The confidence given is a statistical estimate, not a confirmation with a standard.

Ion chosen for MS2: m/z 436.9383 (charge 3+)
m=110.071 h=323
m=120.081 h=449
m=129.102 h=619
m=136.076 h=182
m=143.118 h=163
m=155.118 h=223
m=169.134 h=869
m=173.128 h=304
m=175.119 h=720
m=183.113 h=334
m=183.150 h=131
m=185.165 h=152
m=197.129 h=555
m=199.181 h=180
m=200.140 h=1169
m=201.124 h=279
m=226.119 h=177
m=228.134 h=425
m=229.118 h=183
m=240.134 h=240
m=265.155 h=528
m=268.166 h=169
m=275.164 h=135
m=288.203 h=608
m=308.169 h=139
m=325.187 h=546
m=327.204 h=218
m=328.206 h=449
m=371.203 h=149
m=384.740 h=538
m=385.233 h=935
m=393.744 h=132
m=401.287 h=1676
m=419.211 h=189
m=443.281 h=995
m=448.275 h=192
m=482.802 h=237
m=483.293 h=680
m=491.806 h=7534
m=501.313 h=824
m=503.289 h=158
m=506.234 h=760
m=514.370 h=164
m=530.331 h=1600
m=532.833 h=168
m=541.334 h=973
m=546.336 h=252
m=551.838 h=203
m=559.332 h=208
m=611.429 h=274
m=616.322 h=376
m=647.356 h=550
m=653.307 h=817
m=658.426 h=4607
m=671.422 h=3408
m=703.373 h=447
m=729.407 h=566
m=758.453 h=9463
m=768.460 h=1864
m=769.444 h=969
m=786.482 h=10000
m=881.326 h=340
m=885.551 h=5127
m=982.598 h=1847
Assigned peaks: 169.134 internal-VP-CO, 175.119 y1+, 197.129 internal-VP, 200.140 a2+, 228.134 b2+, 288.203 y2+, 325.187 internal-PVQ, 327.204 b3+, 328.206 y8+++, 384.740 y6-H2O++, 385.233 y6-NH3++, 393.744 y6++, 401.287 y3+, 443.281 y7++, 482.802 y8-H2O++, 483.293 y8-NH3++, 491.806 y8++, 530.331 y4+, 532.833 y9-NH3++, 541.334 y9++, 559.332 b10-NH3++, 658.426 y5+, 786.482 y6+, 885.551 y7+, 982.598 y8+
ID: NLVPVQKELLR - 99%
Formula: C59H105N17O16; Precursor error: +0.4 ppm; Explained intensity: 61%; Bond coverage: 9 of 10; Species: Mus musculus; Measured neutral mass: 1307.793 Da

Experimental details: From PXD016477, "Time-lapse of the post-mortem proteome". The sample comes from Mus musculus. Recorded for this sample: strain: CBB6F1; material: mandible (dentary); genotype: wild type; treatment: post-mortem at 21 °C; time: 24 h post-mortem. The enzyme used for digestion was trypsin. Instrument of acquisition: Q Exactive.